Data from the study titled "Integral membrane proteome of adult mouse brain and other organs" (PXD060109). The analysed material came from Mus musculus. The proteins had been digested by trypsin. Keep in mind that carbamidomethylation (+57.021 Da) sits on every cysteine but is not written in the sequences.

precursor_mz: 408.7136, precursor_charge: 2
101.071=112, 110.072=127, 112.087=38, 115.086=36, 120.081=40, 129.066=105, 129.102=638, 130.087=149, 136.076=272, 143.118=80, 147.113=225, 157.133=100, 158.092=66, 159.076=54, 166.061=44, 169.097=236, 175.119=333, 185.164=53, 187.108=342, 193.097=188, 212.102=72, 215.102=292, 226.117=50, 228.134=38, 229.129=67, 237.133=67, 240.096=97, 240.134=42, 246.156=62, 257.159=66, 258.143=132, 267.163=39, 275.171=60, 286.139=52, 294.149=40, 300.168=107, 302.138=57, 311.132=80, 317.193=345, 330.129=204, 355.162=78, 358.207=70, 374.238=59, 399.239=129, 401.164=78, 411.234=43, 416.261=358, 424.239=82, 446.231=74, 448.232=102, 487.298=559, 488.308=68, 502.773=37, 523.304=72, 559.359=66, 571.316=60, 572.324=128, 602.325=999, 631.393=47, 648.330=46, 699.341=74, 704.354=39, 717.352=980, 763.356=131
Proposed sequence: VDDAVAAR, firm, 99%
Modifications: none | Molecular formula: C33H57N11O13 | Precursor error: -1.3 ppm | Backbone bonds with an ion: 7 of 7 | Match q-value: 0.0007 | Taxon: Mus musculus | Neutral mass: 815.413 Da | Order not fixed by the main ion series: none
Ions assigned: {"175.119": "y(1)", "246.156": "y(2)", "317.193": "y(3)", "416.261": "y(4)", "487.298": "y(5)", "602.325": "y(6)", "717.352": "y(7)", "215.102": "b(2)", "330.129": "b(3)", "401.164": "b(4)", "158.092": "y(1)-NH3", "229.129": "y(2)-NH3", "300.168": "y(3)-NH3", "399.239": "y(4)-NH3", "699.341": "y(7)-H2O", "187.108": "a(2)", "286.139": "int. DAV", "112.087": "imm. R-NH3"}